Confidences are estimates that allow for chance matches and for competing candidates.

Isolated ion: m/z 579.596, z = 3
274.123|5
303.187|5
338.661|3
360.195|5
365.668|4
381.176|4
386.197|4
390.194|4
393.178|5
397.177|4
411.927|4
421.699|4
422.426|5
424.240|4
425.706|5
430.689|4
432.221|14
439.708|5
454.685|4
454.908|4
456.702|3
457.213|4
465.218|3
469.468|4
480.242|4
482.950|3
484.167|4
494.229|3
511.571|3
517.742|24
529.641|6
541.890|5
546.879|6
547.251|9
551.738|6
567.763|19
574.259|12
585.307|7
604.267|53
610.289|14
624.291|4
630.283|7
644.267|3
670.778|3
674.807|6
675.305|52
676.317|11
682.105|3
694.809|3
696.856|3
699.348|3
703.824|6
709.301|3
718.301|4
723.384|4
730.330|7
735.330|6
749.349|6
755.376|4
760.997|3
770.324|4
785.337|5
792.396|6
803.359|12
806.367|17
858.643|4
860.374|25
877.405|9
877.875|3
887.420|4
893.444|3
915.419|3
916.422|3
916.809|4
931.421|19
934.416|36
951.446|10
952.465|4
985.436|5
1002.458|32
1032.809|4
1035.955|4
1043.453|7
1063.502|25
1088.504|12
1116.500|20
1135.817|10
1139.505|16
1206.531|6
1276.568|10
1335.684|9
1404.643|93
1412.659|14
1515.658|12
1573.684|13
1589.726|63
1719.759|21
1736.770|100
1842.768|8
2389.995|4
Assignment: FGQGAHHAAGQAGN(deam)EAGR [very strong, 99%]
PTMs: deamidation on N14; Molecular formula: C71H105N27O25; Monoisotopic mass: 1735.7775 Da; Matched intensity: 59%; Backbone bonds with an ion: 13 of 17; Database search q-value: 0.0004; Taxon: Homo sapiens; Precursor neutral mass: 1735.766 Da
Ions assigned: y5^2+ (274.12); y8-H2O^2+ (393.18); y9-H2O^2+ (421.70); y9^2+ (430.69); y4 (432.22); y10-H2O^2+ (457.21); y16^3+ (511.57); y5 (547.25); y6 (604.27); y13-NH3^2+ (630.28); y7 (675.31); b15-NH3^2+ (709.30); b7-NH3 (718.30); b7 (735.33); y8 (803.36); b8 (806.37); y9 (860.37); b9 (877.41); b10-H2O (916.42); y10 (931.42); b10 (934.42); y11-NH3 (985.44); y11 (1002.46); b12-NH3 (1116.50); y12 (1139.51); y13 (1276.57); y15 (1404.64); y16-NH3 (1515.66); y17 (1589.73); p (1736.77)

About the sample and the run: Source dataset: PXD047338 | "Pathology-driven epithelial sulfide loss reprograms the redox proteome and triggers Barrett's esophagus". Species: Homo sapiens. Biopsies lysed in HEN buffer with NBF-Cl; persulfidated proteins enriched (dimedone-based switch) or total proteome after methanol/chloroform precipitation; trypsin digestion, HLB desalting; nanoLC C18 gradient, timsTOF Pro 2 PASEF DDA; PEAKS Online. Sample conditions: material: esophageal biopsy. Proteolysis: trypsin. Acquired on timsTOF Pro 2.